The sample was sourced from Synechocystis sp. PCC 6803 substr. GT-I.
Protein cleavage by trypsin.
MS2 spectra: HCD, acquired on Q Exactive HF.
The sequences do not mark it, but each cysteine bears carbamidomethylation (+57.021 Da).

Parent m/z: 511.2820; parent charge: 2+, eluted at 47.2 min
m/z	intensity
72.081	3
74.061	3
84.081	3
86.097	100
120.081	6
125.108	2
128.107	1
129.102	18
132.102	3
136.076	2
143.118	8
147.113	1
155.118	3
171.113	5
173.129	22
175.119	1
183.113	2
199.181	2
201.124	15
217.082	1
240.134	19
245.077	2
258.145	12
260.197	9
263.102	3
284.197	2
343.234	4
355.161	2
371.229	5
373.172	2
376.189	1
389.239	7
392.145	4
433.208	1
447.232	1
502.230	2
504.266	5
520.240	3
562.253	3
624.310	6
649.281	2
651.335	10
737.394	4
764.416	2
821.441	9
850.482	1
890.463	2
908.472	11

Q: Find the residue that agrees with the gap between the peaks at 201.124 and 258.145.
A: The interval measures 57.021 and matches glycine (G), residue mass 57.021.

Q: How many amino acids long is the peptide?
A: The peptide has 9 residues.

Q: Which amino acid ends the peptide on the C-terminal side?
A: The residue is leucine or isoleucine (L/I).

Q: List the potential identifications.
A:
- LSGLFDEKI, high

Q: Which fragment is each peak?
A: 86.097 imm L/I, 173.129 a2, 240.134 b3-18, 201.124 b2, 258.145 b3, 908.472 y8, 651.335 y5, 821.441 y7, 260.197 y2, 143.118 int GL-28, 389.239 y3, 120.081 imm F, 504.266 y4, 171.113 int GL, 371.229 b4, 343.234 a4, 392.145 int FDE, 263.102 int FD, 84.081 imm K-17, 520.240 int FDEK, 132.102 y1, 183.113 b2-18, 355.161 int DEK-18, 373.172 int DEK, 764.416 y6, 890.463 b8, 245.077 int DE, 217.082 int DE-28, 433.208 int GLFD, 376.189 int LFD

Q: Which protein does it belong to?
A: Circadian clock protein KaiC3 (kaiC3, P74503), residues 497 to 505.

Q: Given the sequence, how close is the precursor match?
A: The expected m/z is 511.2819, making the error +0.3 ppm.